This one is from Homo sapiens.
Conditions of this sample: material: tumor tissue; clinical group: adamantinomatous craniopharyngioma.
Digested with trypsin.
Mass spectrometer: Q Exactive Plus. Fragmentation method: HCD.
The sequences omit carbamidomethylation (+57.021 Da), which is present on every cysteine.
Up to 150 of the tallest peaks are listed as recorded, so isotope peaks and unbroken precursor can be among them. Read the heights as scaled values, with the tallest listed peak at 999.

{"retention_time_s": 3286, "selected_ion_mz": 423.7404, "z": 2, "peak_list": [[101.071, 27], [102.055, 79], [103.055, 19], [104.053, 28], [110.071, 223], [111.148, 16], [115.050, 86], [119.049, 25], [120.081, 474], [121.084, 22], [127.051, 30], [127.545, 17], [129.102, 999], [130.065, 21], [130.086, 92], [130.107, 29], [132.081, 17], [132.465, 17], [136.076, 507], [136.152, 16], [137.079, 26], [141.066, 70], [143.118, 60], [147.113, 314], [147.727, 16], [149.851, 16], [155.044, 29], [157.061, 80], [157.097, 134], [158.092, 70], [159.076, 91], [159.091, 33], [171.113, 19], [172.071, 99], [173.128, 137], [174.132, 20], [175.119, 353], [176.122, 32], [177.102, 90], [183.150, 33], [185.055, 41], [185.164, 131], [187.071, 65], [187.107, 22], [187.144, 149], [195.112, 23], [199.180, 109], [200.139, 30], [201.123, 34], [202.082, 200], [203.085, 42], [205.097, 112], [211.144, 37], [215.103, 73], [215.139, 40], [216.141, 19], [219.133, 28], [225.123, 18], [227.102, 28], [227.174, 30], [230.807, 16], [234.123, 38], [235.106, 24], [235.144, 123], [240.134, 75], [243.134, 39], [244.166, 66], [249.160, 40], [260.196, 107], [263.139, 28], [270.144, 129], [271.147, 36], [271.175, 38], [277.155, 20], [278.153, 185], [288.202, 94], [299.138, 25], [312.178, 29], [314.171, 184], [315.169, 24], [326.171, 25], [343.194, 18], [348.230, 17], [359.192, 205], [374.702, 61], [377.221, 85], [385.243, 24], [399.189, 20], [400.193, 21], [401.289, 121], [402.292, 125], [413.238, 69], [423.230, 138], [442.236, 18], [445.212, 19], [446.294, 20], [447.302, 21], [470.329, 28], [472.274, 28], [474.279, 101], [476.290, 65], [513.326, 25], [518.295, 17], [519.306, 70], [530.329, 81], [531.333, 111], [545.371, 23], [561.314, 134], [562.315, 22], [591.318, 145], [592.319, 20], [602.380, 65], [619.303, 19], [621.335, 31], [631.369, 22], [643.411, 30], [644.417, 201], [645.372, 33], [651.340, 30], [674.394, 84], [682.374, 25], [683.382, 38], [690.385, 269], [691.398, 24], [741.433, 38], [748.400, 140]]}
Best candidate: GVVDVVMK (very strong)
Error: -2.2 ppm; Intensity explained: 27%; Backbone bonds with an ion: 6 of 7; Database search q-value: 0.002; Stretches of unproven order: G1-V2
Peak assignments: 104.053 -> imm. M, 129.102 -> a2, 130.086 -> y1-NH3, 130.107 -> a2 iso1, 147.113 -> y1, 157.097 -> b2, 278.153 -> y2, 314.171 -> VVD internal, 377.221 -> y3, 413.238 -> VVDV internal, 445.212 -> DVVM internal, 476.290 -> y4, 591.318 -> y5, 592.319 -> y5 iso1, 690.385 -> y6